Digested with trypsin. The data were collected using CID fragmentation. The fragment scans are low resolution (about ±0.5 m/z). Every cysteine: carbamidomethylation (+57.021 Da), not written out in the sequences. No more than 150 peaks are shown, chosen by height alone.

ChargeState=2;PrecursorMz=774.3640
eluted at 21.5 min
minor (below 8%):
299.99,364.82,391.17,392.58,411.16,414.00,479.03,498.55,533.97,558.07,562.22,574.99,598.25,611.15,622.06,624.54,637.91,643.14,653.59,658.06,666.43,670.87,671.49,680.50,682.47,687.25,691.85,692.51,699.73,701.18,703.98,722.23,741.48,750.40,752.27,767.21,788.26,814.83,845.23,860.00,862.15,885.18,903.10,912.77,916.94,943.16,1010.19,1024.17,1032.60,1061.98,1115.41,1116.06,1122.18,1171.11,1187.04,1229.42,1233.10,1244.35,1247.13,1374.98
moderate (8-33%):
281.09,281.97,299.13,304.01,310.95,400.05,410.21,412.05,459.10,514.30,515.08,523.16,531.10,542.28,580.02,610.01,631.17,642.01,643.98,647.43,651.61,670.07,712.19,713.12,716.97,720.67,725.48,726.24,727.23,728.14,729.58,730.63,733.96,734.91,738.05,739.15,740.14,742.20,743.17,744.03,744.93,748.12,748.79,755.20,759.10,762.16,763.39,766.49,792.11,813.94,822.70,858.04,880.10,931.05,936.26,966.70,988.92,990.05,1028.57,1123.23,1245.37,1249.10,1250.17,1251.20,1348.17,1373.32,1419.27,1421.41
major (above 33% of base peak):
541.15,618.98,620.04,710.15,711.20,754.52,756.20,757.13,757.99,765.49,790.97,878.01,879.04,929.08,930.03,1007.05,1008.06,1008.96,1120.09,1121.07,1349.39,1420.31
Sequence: KAVEIESGDGEEER
Estimated probability: 0.99
Mods: none
Chemical formula: C62H102N18O28
Explained intensity: 41%
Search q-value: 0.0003
Assigned peaks: 618.98 = y5, 710.15 = y13++, 929.08 = b9, 765.49 = prec-H2O++, 757.13 = b7, 1007.05 = y9, 878.01 = y8, 1120.09 = y10, 790.97 = y7, 1121.07 = y10 isotope, 1008.06 = y9 isotope, 930.03 = b9 isotope, 620.04 = y5 isotope, 541.15 = b5, 739.15 = b7-H2O, 670.07 = b6, 1419.27 = y13, 1249.10 = y11, 642.01 = a6, 304.01 = y2, 792.11 = y7 isotope, 1348.17 = y12, 733.96 = y6, 1373.32 = b13, 716.97 = y6-NH3, 542.28 = b5 isotope, 400.05 = a4, 670.87 = b6 isotope, 1244.35 = b12, 860.00 = y8-H2O